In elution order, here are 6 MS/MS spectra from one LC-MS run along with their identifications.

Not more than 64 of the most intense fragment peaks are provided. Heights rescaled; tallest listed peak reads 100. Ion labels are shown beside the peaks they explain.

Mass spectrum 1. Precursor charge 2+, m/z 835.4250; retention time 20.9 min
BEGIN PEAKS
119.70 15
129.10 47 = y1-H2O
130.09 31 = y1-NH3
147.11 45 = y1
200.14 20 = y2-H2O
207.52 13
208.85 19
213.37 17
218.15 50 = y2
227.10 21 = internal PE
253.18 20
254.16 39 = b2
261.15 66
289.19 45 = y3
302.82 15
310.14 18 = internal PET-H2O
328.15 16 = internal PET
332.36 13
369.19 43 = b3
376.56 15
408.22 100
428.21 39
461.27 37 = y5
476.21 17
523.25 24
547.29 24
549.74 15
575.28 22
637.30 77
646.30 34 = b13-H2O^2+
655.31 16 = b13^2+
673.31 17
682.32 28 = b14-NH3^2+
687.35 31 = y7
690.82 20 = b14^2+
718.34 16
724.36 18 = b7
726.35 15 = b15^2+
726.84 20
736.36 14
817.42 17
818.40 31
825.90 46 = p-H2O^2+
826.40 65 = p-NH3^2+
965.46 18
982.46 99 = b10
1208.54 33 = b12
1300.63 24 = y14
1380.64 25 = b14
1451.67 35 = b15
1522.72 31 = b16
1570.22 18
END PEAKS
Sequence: RPDAGNINGSPETAAAK at M+1
ID confidence: high, 99%
Other contenders: nothing close
Modified residues: none | Chemical formula: C68H113N23O26

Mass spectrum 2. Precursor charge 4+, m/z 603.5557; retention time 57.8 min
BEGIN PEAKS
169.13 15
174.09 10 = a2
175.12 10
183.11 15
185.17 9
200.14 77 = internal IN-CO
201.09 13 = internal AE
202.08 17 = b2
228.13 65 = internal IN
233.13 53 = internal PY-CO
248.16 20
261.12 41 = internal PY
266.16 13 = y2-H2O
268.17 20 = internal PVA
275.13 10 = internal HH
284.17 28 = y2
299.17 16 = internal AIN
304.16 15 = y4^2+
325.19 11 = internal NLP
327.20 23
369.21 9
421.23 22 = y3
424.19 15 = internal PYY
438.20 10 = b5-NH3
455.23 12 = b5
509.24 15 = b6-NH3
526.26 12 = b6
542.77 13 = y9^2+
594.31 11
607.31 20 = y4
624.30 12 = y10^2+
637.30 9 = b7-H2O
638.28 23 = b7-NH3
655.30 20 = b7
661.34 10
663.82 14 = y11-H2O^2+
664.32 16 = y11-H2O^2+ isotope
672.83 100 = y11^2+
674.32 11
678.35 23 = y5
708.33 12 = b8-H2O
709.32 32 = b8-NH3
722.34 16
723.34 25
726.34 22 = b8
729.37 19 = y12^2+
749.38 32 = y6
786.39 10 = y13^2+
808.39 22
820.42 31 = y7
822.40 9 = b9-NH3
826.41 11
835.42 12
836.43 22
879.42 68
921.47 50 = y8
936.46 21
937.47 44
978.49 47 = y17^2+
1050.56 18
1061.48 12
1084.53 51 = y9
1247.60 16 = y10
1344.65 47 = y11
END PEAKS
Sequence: NSGPVAEAINLPYYTAAAWHHK at M+1
ID confidence: high, 99%
Other contenders: nothing close
Modified residues: none | Chemical formula: C111H160N30O31

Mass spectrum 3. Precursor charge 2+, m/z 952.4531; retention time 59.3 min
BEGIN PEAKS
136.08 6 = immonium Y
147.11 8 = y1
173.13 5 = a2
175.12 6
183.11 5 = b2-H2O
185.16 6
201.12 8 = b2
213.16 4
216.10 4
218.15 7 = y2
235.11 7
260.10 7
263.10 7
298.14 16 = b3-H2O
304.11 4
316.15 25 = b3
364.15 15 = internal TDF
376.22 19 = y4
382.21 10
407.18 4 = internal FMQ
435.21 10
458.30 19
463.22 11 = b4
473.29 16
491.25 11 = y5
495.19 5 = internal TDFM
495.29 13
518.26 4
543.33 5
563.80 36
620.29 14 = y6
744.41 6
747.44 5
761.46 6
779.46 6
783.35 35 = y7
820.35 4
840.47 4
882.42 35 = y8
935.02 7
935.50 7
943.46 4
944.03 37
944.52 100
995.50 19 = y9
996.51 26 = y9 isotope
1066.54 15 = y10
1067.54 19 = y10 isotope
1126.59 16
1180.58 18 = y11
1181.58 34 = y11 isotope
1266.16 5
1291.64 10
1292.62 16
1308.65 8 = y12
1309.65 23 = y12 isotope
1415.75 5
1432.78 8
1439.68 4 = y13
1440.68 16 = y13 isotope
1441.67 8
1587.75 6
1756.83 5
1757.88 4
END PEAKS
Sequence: VTDFMQNAIVYEDGTAK at M+2
ID confidence: high, 99%
Other contenders: nothing close
Modified residues: none | Chemical formula: C83H128N20O29S

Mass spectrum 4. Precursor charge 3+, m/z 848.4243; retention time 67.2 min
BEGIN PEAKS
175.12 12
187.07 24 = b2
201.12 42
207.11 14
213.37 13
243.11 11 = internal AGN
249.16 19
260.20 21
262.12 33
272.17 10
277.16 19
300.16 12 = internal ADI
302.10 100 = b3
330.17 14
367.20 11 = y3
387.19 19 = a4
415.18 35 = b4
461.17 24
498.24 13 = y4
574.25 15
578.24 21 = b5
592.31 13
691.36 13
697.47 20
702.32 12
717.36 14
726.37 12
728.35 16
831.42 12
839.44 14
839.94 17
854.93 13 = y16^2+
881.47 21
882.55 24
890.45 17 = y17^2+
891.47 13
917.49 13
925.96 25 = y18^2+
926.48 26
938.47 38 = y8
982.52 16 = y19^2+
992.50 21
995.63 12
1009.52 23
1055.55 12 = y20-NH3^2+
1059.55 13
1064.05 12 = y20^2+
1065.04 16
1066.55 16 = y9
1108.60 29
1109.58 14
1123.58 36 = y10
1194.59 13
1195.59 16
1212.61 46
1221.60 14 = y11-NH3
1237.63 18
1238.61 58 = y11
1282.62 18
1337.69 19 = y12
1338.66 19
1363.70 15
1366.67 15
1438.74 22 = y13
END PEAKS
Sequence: DADIYIAAGNVTVN[Deamidated]GKPITEMGYK at M+2
ID confidence: fairly high, 90%
Other contenders: nothing close
Modified residues: deamidation on N14 | Chemical formula: C112H177N27O38S

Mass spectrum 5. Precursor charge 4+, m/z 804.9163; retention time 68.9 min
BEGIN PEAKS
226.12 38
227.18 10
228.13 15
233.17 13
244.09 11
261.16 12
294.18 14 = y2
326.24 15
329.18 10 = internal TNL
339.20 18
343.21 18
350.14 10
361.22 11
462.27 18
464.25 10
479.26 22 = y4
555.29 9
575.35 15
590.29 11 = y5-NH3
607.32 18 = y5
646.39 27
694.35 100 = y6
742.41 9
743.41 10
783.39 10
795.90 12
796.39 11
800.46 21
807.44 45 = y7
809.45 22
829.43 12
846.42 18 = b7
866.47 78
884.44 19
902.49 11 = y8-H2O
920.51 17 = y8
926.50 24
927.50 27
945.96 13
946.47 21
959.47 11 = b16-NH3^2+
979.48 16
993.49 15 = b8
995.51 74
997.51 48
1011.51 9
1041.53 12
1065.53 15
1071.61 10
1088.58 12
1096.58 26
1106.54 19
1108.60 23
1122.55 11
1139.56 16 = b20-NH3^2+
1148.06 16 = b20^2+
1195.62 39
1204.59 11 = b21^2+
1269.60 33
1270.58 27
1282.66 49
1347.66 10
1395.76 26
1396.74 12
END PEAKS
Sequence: VKLDNEFFQTNLLDKEGSSELLSQANFK at M+2
ID confidence: fairly high, 85%
Other contenders: nothing close
Modified residues: none | Chemical formula: C143H224N36O48

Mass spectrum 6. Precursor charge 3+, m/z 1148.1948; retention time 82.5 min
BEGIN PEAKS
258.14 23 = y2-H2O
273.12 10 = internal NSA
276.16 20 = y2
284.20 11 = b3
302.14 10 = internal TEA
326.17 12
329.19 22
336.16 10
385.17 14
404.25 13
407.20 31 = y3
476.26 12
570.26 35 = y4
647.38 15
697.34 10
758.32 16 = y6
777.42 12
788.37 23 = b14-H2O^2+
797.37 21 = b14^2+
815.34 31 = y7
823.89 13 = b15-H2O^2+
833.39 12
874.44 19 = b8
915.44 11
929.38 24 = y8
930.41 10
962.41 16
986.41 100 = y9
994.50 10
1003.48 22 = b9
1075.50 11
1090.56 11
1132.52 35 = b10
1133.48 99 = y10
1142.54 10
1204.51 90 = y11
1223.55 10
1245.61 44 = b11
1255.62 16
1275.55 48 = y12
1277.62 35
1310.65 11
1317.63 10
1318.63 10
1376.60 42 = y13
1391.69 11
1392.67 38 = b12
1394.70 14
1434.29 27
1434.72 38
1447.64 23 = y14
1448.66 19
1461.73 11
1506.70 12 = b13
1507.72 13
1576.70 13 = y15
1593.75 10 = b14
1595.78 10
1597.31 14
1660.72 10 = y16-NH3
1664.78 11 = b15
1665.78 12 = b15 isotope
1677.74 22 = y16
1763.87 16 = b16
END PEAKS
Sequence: AVLSEDKMEELFNSAVTEATAAFGNGGMYMEK at M+2
ID confidence: high, 99%
Other contenders: nothing close
Modified residues: none | Chemical formula: C148H230N36O52S3

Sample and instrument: The biological source of the sample is Maribacter sp. MAR_2009_72. Conditions of this sample: strain: MAR_2009_72 (DSM 29384); material: cells; medium: HaHa_100V with 0.3 g/L casamino acids; treatment: galactose; dose: 2 g/L; time: harvest at OD600 0.25. Peptides were generated by digestion with trypsin. Fragmentation was carried out by HCD, with Q Exactive HF as the instrument.